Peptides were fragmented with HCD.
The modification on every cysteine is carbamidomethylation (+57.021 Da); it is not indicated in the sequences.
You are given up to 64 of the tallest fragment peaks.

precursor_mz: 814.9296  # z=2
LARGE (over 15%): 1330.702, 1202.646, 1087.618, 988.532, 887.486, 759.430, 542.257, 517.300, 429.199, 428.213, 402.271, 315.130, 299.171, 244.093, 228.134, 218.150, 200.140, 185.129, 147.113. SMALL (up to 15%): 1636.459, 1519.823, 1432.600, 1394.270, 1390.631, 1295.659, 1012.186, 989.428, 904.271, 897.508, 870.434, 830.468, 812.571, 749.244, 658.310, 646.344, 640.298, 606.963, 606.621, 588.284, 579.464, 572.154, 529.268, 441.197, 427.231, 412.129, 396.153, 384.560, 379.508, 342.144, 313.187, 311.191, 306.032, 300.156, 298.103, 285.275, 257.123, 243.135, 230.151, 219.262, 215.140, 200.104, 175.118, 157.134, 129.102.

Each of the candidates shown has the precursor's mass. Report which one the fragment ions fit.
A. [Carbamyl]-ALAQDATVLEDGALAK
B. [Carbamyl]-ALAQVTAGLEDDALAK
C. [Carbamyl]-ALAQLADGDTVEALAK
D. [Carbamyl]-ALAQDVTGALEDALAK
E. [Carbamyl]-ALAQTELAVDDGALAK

D
Matched b and y fragment ions: 10 for A, 9 for B, 8 for C, 17 for D and 8 for E.

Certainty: 99%
Annotated peaks:
* 228.134 = b2
* 299.171 = b3
* 988.532 = y10
* 315.130 = internal AQD
* 428.213 = internal LAQD
* 402.271 = y4
* 887.486 = y9
* 185.129 = internal LA
* 218.150 = y2
* 759.430 = y7
* 517.300 = y5
* 244.093 = internal QD
* 147.113 = y1
* 200.140 = a2
* 1087.618 = y11
* 429.199 = internal ALED
* 1202.646 = y12
* 1330.702 = y13
* 542.257 = b5
* 313.187 = internal LAQ
* 200.104 = internal AQ
* 427.231 = b4
* 646.344 = y6
* 870.434 = b9
* 300.156 = internal DAL
* 243.135 = internal LE
* 830.468 = y8
* 129.102 = y1-H2O
* 157.134 = internal LA-CO
* 215.140 = internal LE-CO